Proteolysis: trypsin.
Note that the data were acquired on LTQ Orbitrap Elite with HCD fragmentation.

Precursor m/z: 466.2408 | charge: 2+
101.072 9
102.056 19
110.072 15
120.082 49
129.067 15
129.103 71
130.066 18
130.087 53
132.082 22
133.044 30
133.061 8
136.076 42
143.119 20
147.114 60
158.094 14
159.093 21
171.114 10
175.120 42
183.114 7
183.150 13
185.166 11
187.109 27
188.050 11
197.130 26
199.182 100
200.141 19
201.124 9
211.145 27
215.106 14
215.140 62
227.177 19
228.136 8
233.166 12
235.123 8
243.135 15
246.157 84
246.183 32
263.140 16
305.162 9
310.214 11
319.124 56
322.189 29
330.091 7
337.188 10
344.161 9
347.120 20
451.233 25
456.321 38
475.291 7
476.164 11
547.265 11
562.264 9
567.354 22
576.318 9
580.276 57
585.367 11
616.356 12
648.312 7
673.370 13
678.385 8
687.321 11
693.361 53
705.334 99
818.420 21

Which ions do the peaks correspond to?
129.103 y1-H2O | 147.114 y1 | 319.124 a2 | 130.087 y1-NH3 | 456.321 y4 | 246.183 y2 | 133.044 a1 | 567.354 y5-H2O | 159.093 immonium W | 347.120 b2 | 102.056 immonium E | 476.164 b3 | 585.367 y5 | 310.214 PLV internal

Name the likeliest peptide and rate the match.
  C[+57.0215]WEPLVK | 98%
Further peaks fit a co-eluting peptide: LLGTWDAR/2 at m/z 466.26, with 175.120 y1 | 227.177 b2 | 246.157 y2 | 547.265 y4 | 648.312 y5 | 705.334 y6 | 818.420 y7